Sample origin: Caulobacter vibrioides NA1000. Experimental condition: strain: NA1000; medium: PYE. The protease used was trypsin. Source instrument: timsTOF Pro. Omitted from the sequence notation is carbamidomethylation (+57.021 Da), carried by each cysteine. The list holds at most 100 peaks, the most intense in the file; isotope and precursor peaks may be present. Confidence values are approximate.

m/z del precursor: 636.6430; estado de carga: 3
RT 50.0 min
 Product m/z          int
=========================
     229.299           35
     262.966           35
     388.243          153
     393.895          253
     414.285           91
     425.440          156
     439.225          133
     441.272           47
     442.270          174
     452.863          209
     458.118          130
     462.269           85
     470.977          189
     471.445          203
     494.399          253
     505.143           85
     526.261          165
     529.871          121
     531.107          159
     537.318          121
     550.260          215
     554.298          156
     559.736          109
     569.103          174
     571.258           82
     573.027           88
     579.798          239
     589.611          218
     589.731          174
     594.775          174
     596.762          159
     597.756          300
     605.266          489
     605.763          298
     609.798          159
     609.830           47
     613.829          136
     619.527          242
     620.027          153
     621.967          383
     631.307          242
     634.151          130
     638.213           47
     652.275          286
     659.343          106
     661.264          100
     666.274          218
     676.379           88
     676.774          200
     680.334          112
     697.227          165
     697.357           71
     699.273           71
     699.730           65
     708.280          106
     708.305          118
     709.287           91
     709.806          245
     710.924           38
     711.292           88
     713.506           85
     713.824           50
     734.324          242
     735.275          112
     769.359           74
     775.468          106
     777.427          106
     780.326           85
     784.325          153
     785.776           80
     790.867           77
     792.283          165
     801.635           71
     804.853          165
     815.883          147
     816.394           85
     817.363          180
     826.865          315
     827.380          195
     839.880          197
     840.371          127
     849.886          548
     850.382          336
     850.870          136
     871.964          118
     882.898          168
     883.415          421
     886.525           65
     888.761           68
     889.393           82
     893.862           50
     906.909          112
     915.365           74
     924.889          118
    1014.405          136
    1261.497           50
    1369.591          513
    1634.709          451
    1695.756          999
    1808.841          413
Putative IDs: {"VLDIVDPTPQTVDALMK with an iron(III) ion in place of three protons (+52.911 Da); the site is not settled": "90%"}
Protein: Small ribosomal subunit protein uS10 (rpsJ, B8H4D3)
Assigned peaks:
441.272  b(4)
659.343  y(6)-NH3
676.379  y(6)
708.280  b(6)
709.287  b(6) iso1
734.324  y(13)++
777.427  y(7)
790.867  y(14)++
1695.756  y(15)
1808.841  y(16)